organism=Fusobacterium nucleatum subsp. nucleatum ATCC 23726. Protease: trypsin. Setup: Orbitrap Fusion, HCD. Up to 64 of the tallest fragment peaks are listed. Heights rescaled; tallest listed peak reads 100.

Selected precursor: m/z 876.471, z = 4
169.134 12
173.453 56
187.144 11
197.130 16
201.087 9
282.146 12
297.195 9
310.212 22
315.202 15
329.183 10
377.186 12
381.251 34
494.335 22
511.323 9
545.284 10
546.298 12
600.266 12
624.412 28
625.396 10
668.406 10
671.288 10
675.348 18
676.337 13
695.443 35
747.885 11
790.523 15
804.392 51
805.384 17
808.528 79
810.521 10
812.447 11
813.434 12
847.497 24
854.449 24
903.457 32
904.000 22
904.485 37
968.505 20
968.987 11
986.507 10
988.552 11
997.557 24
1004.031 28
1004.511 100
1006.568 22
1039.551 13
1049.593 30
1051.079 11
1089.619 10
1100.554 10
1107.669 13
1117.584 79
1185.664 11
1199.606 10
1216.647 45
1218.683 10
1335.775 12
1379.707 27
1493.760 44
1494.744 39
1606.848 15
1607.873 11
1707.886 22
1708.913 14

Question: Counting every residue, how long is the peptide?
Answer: It has 32 residues.

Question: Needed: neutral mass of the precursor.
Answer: A neutral mass of 3501.855 Da follows from (m/z − 1.00728) × 4.

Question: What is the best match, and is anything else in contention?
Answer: KSVPVIALPTTC(cam)GTAAEVTINYVITVEEENRK [very high, 99%]

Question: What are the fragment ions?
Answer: 169.134 int(VP-CO), 197.130 int(VP), 201.087 int(AE), 297.195 b3-H2O+, 310.212 int(PVI), 315.202 b3+, 329.183 int(TIN), 381.251 int(PVIA), 494.335 int(PVIAL), 511.323 b5+, 546.298 y4+, 624.412 b6+, 675.348 y5+, 695.443 b7+, 790.523 b8-H2O+, 804.392 y6+, 808.528 b8+, 854.449 y14++, 903.457 y7+, 904.000 y15++, 968.505 y16++, 986.507 y8-H2O+, 1004.031 y17++, 1004.511 y8+, 1039.551 y18++, 1100.554 y9-NH3+, 1107.669 b11+, 1117.584 y9+, 1199.606 y10-NH3+, 1216.647 y10+, 1379.707 y11+, 1493.760 y12+, 1606.848 y13+, 1707.886 y14+

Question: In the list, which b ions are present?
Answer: b3, b5, b6, b7, b8 and b11.